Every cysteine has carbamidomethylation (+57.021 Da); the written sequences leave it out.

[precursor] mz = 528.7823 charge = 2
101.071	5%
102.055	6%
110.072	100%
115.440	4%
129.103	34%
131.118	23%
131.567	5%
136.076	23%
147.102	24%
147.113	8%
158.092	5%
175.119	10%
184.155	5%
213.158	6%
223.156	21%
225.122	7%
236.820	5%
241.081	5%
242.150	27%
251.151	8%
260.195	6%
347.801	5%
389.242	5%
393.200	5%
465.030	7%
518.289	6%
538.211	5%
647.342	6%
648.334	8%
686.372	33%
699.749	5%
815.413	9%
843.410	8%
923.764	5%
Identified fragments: y1 = 147.113 | y2 = 260.195 | y3 = 389.242 | y4 = 518.289 | y6 = 686.372 | y7 = 815.413 | b2 = 242.150 | y1-H2O = 129.103 | b2-NH3 = 225.122 | Imm-Q = 101.071 | Imm-E = 102.055
Sequence: LQEPAEELK [99%]
Mods: none | Molecular formula: C46H77N11O17 | Calculated mass: 1055.5499 Da | Explained intensity: 33% | Bonds covered: 6 of 8 | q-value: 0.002 | Order not shown by the fragments: L1-Q2, P4-A5

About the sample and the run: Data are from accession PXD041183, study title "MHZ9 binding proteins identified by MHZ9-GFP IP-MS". The material is from Oryza sativa. Seedlings treated with ethylene, proteins extracted in NP-40 IP buffer, GFP-Trap bead immunoprecipitation, elution in SDS loading buffer; LC-MS/MS on a Q Exactive. Recorded for this sample: material: etiolated seedlings; treatment: ethylene; dose: 10 μL/L; time: 8 h ethylene, 2-day-old seedlings; extract: GFP-Trap immunoprecipitation. Digestion: trypsin. Measurements were performed with Q Exactive as the instrument.